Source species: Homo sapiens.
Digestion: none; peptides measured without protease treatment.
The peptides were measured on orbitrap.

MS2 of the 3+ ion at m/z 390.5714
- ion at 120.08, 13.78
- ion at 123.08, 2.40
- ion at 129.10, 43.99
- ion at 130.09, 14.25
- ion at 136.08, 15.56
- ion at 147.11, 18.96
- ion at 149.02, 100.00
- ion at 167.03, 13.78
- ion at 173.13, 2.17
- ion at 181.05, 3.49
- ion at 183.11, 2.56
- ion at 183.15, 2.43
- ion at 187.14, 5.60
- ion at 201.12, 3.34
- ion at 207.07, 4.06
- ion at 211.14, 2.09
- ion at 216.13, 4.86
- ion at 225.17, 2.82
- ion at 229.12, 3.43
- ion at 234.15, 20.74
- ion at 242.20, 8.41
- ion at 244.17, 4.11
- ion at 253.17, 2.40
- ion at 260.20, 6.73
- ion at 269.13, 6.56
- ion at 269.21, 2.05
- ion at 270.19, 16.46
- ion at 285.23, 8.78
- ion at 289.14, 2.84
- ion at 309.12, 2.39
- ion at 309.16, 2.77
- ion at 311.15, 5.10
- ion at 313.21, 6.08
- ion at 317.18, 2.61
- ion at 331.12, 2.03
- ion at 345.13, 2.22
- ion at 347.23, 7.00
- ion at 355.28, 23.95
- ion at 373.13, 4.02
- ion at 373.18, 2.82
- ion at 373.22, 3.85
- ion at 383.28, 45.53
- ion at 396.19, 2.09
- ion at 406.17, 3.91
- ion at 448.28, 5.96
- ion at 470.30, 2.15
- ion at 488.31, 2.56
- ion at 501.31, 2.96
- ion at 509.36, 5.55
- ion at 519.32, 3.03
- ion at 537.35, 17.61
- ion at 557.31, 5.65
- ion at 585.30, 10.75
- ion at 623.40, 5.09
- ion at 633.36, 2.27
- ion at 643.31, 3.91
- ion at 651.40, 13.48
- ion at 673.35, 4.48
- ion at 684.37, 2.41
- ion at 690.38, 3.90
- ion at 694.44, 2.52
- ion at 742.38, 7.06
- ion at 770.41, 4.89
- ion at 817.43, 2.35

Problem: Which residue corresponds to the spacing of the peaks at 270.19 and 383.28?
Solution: The match is leucine or isoleucine (L/I): gap 113.09, residue mass 113.08.

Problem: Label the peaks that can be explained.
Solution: 129.10 y1-H2O, 130.09 y1-NH3, 147.11 y1, 216.13 y2-H2O, 234.15 y2, 242.20 a2, 253.17 b2-NH3, 269.13 int. PGN, 270.19 b2, 347.23 y3, 355.28 a3, 383.28 b3, 448.28 y4, 509.36 a5, 519.32 y5, 537.35 b5, 623.40 a6, 633.36 y6, 651.40 b6, 673.35 y7-NH3, 690.38 y7, 770.41 y8-NH3

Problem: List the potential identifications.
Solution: RLLPGNATISK
Estimated confidence: 0.99
Other contenders: none in contention

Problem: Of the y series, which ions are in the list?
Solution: y1, y2, y3, y4, y5, y6 and y7.

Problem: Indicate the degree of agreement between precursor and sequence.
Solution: The theoretical value, m/z 390.5715, yields a relative error of -0.4 ppm.

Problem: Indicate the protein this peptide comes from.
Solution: Protein mono-ADP-ribosyltransferase PARP14 (PARP14, Q460N5), residues 858 to 868.

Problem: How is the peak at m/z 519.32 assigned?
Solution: The ion observed at m/z 519.32 is y5. It represents the last 5 residues (ATISK), charge 1+.